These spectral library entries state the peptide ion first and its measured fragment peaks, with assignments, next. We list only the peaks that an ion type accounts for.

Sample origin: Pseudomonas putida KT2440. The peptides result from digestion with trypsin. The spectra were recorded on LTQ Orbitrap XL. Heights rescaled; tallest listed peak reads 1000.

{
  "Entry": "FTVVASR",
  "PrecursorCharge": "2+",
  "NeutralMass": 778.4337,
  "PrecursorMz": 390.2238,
  "peaks": [[72.081, 384, "Imm-V"], [120.081, 1000, "Imm-F"], [175.119, 465, "y1"], [221.127, 401, "a2"], [231.112, 221, "b2-H2O"], [249.123, 172, "b2"], [333.186, 243, "y3"], [432.258, 648, "y4"], [531.325, 682, "y5"], [632.368, 157, "y6"]]
}
P(correct): 99%

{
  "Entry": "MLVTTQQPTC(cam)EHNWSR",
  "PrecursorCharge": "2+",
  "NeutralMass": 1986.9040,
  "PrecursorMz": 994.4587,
  "peaks": [[217.136, 177, "a2"], [245.132, 333, "b2"], [344.200, 107, "b3"], [445.247, 46, "b4"], [448.227, 19, "y3"], [562.269, 78, "y4"], [699.335, 22, "y5"], [802.415, 20, "b7"], [822.855, 115, "y13²⁺"], [872.401, 19, "y14²⁺"], [1186.504, 1000, "y9"], [1297.540, 21, "y10-NH3"], [1314.562, 215, "y10"], [1442.616, 136, "y11"], [1543.662, 117, "y12"], [1644.710, 127, "y13"]]
}
P(correct): 99%